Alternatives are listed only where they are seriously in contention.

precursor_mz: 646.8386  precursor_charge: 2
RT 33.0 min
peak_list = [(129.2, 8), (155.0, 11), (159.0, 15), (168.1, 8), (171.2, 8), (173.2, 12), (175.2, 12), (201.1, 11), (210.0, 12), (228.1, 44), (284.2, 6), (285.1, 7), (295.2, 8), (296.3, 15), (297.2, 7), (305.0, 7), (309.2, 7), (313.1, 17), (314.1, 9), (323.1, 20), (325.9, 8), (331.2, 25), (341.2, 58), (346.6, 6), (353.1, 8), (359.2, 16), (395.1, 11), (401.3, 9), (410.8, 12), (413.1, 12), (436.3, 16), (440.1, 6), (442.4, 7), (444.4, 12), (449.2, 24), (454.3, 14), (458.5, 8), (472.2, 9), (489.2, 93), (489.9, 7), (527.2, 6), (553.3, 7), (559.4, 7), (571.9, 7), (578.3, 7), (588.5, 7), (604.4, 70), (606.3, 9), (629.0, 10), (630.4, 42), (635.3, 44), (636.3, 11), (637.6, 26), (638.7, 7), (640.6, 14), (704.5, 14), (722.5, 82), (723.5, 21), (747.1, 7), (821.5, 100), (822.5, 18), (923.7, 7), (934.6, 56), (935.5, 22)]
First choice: GTSILVSGESGTGK, very strong
Mods: none
Molecular formula: C53H93N15O22
Precursor error: +0.5 ppm
Explained intensity: 49%
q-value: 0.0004
Fragment annotation:
| m/z | ion |
|---|---|
| 129.2 | y1-H2O |
| 159.0 | b2 |
| 228.1 | b3-H2O |
| 331.2 | a4 |
| 341.2 | b4-H2O |
| 359.2 | b4 |
| 444.4 | a5 |
| 449.2 | y5 |
| 454.3 | b5-H2O |
| 472.2 | b5 |
| 553.3 | b6-H2O |
| 578.3 | y6 |
| 635.3 | y7 |
| 636.3 | y7 iso1 |
| 722.5 | y8 |
| 723.5 | y8 iso1 |
| 821.5 | y9 |
| 822.5 | y9 iso1 |
| 934.6 | y10 |
| 935.5 | y10 iso1 |

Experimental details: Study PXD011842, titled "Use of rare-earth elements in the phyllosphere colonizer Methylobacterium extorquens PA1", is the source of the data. The specimen is from Methylorubrum extorquens PA1. The study examines how rare-earth elements such as La3+ regulate methanol dehydrogenases and other proteins in the phyllosphere bacterium Methylobacterium extorquens PA1. Proteomes of bacteria recovered from Arabidopsis thaliana leaves (in planta) were compared with those of bacteria grown on plates, and La3+-regulated proteins were identified in defined media. The sample: strain: PA1; material: bacterial cells; setting: in planta (Arabidopsis thaliana phyllosphere). The peptides result from digestion with trypsin. Mass spectrometer: Orbitrap Fusion. Fragmentation method: HCD. Low-resolution MS/MS; allow 0.5 m/z on fragment masses.